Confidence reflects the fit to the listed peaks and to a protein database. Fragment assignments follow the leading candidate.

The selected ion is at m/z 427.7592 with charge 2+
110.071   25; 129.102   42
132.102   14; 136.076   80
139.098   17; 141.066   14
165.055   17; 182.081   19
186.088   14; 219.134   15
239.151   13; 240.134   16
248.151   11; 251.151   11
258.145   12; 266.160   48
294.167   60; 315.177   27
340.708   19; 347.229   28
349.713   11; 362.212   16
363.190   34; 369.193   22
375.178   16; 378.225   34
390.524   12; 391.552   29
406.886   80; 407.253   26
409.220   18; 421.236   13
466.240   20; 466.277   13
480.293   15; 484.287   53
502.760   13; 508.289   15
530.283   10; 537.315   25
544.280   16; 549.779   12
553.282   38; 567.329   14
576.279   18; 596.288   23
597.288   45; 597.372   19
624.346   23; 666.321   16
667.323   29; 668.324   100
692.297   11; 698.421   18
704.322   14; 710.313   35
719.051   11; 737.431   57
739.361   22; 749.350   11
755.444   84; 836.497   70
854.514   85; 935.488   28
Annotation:
H immonium: 110.071
a2: 129.102
y1: 132.102
y2: 219.134
b3-H2O: 240.134
b3: 258.145
y6-H2O++: 340.708
y3: 347.229
y6++: 349.713
b7++: 362.212
y7++: 378.225
internal-GTLH: 409.220
y4-H2O: 466.277
a5: 480.293
y4: 484.287
b5: 508.289
y5: 597.372
y6: 698.421
y7-H2O: 737.431
y7: 755.444
prec: 854.514
Peptide: VGTLHKSL, probability 99%
Chemical formula: C38H67N11O11; Theoretical neutral mass: 853.5022 Da; Error: +2.0 ppm; Protein: Epithelial splicing regulatory protein 2 (ESRP2, Q9H6T0); Species: Homo sapiens; Order not shown by the fragments: none

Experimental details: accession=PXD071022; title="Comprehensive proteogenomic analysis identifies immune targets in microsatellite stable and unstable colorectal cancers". Organism: Homo sapiens. Conditions of this sample: material: primary tumor tissue (colon); clinical group: colorectal adenocarcinoma; extract: HLA class I peptides (W6/32 immunoprecipitation). The peptides were not produced by a protease digestion step. Mass spectrometer: Orbitrap Ascend.